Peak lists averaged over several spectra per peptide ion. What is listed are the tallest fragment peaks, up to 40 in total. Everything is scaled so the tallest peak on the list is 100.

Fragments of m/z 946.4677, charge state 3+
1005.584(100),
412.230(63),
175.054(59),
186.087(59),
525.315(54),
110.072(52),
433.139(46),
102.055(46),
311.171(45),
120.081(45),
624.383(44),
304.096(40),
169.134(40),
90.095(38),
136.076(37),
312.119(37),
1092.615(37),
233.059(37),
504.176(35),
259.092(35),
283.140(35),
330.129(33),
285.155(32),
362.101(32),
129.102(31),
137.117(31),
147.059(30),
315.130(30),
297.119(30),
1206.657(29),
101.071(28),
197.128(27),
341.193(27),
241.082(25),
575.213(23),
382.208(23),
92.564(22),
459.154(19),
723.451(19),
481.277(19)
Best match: ACEEAAEGQVVSPVNFNSPGQVVIAGHK
P(correct): 90%
Mods: none
Matched intensity: 90%
Backbone bonds with an ion: 13 of 27
Protein: Malonyl CoA-acyl carrier protein transacylase (fabD, P0AAI9)
Position in protein: 146-173
Ion assignments:
- 341.193: y3
- 412.230: y4
- 525.315: y5
- 624.383: y6
- 723.451: y7
- 1005.584: y10
- 1092.615: y11
- 1206.657: y12
- 175.054: b2
- 304.096: b3
- 433.139: b4
- 504.176: b5
- 575.213: b6
- 129.102: y1-18
- 147.059: a2
- 169.134: int. PV-28
- 186.087: int. GQ
- 197.128: int. PV
- 233.059: int. CE
- 241.082: int. EE-18
- 259.092: int. EE
- 283.140: int. PGQ
- 285.155: int. GQV
- 297.119: int. EGQ-18
- 311.171: int. PVN
- 312.119: int. EEA-18
- 315.130: int. EGQ
- 330.129: int. EEA
- 362.101: int. CEE
- 382.208: int. PGQV
- 481.277: int. PGQVV
- 101.071: immonium Q
- 102.055: immonium E
- 110.072: immonium H
- 120.081: immonium F

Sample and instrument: Sample: Escherichia coli. Fragmentation: HCD.